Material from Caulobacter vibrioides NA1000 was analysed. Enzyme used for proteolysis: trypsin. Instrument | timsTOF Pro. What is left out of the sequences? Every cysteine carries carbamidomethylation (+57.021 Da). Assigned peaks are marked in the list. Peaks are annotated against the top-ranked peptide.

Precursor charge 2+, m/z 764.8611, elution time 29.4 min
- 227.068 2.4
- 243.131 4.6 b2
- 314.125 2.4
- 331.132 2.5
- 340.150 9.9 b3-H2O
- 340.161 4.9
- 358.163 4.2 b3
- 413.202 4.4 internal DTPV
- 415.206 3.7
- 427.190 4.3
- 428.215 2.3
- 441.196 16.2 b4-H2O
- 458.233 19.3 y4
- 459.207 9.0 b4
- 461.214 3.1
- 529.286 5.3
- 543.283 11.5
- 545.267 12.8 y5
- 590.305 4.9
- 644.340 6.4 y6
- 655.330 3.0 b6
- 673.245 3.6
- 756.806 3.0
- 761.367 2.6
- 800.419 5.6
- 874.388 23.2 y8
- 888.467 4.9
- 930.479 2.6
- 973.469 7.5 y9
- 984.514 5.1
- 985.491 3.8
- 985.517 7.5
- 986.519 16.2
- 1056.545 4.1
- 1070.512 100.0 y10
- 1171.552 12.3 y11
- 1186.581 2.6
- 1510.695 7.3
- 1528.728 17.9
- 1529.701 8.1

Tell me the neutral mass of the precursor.
1527.708 Da, calculated as (m/z − 1.00728) × 2.

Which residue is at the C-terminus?
R, that is, arginine.

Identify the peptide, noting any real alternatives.
ELDTPVDDVSPGER
Conf.: 99%